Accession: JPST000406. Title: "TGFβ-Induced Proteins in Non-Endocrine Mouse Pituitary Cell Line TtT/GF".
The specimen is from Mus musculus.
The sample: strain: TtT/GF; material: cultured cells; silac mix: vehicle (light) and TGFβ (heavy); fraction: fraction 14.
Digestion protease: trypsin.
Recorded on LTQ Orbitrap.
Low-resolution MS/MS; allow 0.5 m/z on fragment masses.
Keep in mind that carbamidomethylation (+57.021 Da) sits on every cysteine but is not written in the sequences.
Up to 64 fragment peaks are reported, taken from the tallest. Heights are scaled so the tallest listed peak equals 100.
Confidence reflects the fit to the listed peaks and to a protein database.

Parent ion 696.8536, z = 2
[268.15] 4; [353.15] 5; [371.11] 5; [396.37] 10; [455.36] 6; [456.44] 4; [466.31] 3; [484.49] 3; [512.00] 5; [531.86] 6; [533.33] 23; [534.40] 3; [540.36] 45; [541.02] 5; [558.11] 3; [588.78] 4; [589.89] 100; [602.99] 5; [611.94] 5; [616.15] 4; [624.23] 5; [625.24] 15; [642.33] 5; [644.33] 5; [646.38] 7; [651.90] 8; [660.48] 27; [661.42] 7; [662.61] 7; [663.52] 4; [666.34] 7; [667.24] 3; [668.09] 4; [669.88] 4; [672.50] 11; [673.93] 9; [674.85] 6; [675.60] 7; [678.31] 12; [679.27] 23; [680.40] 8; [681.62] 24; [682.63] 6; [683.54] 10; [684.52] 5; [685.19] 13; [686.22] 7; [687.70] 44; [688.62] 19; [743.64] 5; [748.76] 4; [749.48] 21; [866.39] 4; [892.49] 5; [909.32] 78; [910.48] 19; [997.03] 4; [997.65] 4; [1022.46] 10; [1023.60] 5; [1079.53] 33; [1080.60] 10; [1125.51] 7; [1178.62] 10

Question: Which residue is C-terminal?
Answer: That is arginine (R).

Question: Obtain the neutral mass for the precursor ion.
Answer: 1391.693 Da, which is the difference m/z − 1.00728 multiplied by 2.

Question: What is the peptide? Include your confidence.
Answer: TLVGICSEHQSR(+6), confident, 99%

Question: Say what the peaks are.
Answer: [(268.15, "y2+"), (353.15, "b4-H2O+"), (396.37, "y3+"), (455.36, "y7++"), (466.31, "b5-H2O+"), (484.49, "b5+"), (533.33, "y4+"), (534.40, "y4+ 13C"), (540.36, "y9++"), (589.89, "y10++"), (646.38, "y11++"), (687.70, "prec-H2O++"), (749.48, "y6+"), (892.49, "y7-NH3+"), (909.32, "y7+"), (910.48, "y7+ 13C"), (997.65, "b9+"), (1022.46, "y8+"), (1023.60, "y8+ 13C"), (1079.53, "y9+"), (1080.60, "y9+ 13C"), (1125.51, "b10+"), (1178.62, "y10+")]

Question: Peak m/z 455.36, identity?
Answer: m/z 455.36, ion y7++, the last 7 residues (CSEHQSR), charge 2+.

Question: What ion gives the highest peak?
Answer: m/z: 589.89 | Ion: y10++ | Description: the last 10 residues (VGICSEHQSR), charge 2+

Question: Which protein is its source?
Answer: Protein unc-45 homolog A (Unc45a, Q99KD5), residues 218 to 229.